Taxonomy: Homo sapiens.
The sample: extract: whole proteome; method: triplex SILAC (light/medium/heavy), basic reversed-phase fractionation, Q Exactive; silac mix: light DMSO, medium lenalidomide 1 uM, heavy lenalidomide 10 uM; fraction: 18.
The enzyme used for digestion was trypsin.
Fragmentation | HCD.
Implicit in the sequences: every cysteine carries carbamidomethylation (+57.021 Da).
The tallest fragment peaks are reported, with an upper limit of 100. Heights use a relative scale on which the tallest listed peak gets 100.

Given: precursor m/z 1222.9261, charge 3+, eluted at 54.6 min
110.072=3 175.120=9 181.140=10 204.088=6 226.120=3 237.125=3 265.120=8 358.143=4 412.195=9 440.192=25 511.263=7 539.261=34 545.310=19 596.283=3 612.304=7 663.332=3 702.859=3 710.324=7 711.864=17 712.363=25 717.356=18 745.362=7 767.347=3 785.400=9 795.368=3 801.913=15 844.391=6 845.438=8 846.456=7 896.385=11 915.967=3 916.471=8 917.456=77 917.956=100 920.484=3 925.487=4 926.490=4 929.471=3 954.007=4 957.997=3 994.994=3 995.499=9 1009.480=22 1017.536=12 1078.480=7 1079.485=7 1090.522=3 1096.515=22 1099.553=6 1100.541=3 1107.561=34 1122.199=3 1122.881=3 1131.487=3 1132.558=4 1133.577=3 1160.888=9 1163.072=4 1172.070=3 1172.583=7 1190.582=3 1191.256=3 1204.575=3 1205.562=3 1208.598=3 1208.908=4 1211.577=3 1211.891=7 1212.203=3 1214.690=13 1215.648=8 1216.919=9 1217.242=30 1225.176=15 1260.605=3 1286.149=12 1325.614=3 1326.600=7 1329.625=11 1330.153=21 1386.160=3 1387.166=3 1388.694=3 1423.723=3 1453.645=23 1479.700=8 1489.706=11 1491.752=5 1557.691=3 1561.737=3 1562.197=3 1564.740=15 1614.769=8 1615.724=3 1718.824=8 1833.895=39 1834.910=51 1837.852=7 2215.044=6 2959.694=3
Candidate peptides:
1. TSNHVGNGEISPMEPQGTLDITQQDTAKGDQLER, probability 0.99
Molecular formula: C150H244N46O59S | Explained intensity: 42% | Protein match: AT-rich interactive domain-containing protein 2 (ARID2, Q68CP9) | Taxon: Homo sapiens | Residues whose order the peaks leave open: T1-H4, P12-M13, P15-Q16, G17-T18, L19-D20, G29-D30, Q31-E33
Ions assigned:
imm. H	110.07
y1	175.12
int(PME)	358.14
a4	412.20
b4	440.19
a5	511.26
b5	539.26
y4	545.31
b6	596.28
int(PQGTLD)	612.30
b7	710.32
y6	717.36
y13 2+	745.36
b8	767.35
y14 2+	801.91
y7	845.44
b9	896.39
y16 2+	915.97
y8	916.47
y18 2+	994.99
b10	1009.48
y9	1017.54
b11-H2O	1078.48
b11-NH3	1079.49
b11	1096.52
y20 2+	1107.56
y10	1132.56
y21-H2O 2+	1163.07
y21 2+	1172.07
p-H2O 3+	1216.92
p-NH3 3+	1217.24
y11	1260.61
b25 2+	1325.61
y24 2+	1329.63
y25 2+	1386.16
y12	1388.69
b14	1453.65
y13	1489.71
b30 2+	1561.74
y29 2+	1564.74